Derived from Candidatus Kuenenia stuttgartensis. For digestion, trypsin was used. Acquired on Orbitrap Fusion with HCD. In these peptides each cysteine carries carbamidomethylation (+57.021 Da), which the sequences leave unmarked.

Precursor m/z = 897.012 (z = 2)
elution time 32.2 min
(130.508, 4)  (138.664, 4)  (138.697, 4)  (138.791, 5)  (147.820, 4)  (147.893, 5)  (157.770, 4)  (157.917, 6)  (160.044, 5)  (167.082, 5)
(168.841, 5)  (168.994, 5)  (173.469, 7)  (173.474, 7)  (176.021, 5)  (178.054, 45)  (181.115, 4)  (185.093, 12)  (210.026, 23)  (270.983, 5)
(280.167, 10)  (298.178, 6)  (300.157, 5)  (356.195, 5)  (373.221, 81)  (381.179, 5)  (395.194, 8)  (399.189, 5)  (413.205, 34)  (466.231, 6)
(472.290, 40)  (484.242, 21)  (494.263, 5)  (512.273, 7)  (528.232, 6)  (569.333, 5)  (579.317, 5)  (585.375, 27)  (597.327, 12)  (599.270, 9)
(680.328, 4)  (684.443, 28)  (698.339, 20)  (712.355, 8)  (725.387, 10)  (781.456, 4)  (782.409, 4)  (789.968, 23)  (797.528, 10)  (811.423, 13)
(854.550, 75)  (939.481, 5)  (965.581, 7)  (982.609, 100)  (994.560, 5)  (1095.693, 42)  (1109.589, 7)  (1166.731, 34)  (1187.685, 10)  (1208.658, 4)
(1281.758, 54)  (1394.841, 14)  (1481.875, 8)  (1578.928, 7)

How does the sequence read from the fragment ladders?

The precursor at m/z 897.012, charge 2+, has a neutral mass of 1792.009 Da.

y ladder from the C-terminus, baseline water + proton = 19.018:
y ion 373.221: +354.203 = a gap that this step does not resolve
y ion 472.290: +99.069 = V
y ion 585.375: +113.085 = L/I
y ion 684.443: +99.068 = V
y ion 797.528: +113.085 = L/I
y ion 854.550: +57.022 = G
y ion 982.609: +128.059 = Q
y ion 1095.693: +113.084 = L/I
y ion 1166.731: +71.038 = A
y ion 1281.758: +115.027 = D
y ion 1394.841: +113.083 = L/I
y ion 1481.875: +87.034 = S
y ion 1578.928: +97.053 = P
From the end of the y ladder to the whole peptide (MH+): 214.09 = possibly D + V

b ladder, starting at 1.007 for a proton, read from the N-terminus:
b ion 399.189: +398.182 = a gap that this step does not resolve
b ion 512.273: +113.084 = L/I
b ion 698.339: +186.066 = possibly W, or A + D, or E + G
b ion 811.423: +113.084 = L/I
b ion 939.481: +128.058 = Q
b ion 1109.589: +170.108 = possibly A + V, or G + L/I
b ion 1208.658: +99.069 = V

These singly charged ions give only part of the sequence: [gap 214.09]PSLDALQGLVLV[gap 354.203]. Leu and Ile weigh the same, so both are written L.

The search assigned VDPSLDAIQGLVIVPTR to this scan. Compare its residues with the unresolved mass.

Gap 214.09 -> VD (214.095)
Gap 354.203 -> PTR (354.202)
The peptide's calculated mass is 1792.009 Da.

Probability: 0.99
Peak assignments: [(167.082, "internal PS-H2O"), (185.093, "internal PS"), (280.167, "internal PSL-H2O"), (298.178, "internal PSL"), (300.157, "internal LDA"), (356.195, "y3-NH3"), (373.221, "y3"), (381.179, "b4-H2O"), (399.189, "b4"), (413.205, "internal DPSL"), (472.290, "y4"), (484.242, "internal PSLDA"), (494.263, "b5-H2O"), (512.273, "b5"), (585.375, "y5"), (597.327, "internal PSLDAI"), (680.328, "b7-H2O"), (684.443, "y6"), (698.339, "b7"), (781.456, "y15-NH3(2+)"), (789.968, "y15(2+)"), (797.528, "y7"), (811.423, "b8"), (854.550, "y8"), (939.481, "b9"), (965.581, "y9-NH3"), (982.609, "y9"), (1095.693, "y10"), (1109.589, "b11"), (1166.731, "y11"), (1208.658, "b12"), (1281.758, "y12"), (1394.841, "y13"), (1481.875, "y14"), (1578.928, "y15")]